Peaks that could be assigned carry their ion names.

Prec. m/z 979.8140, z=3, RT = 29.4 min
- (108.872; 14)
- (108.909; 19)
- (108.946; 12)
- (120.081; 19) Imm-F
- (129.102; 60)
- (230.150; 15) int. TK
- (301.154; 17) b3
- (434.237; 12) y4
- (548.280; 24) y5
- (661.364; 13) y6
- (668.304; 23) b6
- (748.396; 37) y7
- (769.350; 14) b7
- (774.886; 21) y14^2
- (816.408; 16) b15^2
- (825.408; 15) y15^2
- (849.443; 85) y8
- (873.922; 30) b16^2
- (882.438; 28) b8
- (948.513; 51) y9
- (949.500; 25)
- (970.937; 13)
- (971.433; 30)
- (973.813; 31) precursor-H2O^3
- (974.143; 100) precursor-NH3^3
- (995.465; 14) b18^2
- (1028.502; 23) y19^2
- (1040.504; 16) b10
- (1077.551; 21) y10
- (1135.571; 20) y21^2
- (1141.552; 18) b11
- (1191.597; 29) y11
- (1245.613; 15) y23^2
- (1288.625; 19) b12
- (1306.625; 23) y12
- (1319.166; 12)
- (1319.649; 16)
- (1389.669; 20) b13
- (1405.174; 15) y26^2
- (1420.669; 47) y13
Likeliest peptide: KGDFGYTISATFTKNDNEVTSLNGTTR
P(correct): 99%
Competing matches: none
Mods: none
Monoisotopic mass: 2936.4152 Da
Share of listed intensity explained: 81%
Cleavages seen: 20 of 26
Source protein: TonB-dependent receptor plug (Celly_2491, F0RI27)
Organism: Cellulophaga lytica
Neutral mass: 2936.420 Da

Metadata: The study covers Cellulophaga lytica and Pseudosulfitobacter pseudonitzschiae. Sample details: material: cells from agar colonies; medium: RMAR agar (1.2% agar). The proteins had been digested by trypsin. Instrument: Orbitrap Exploris 480, HCD.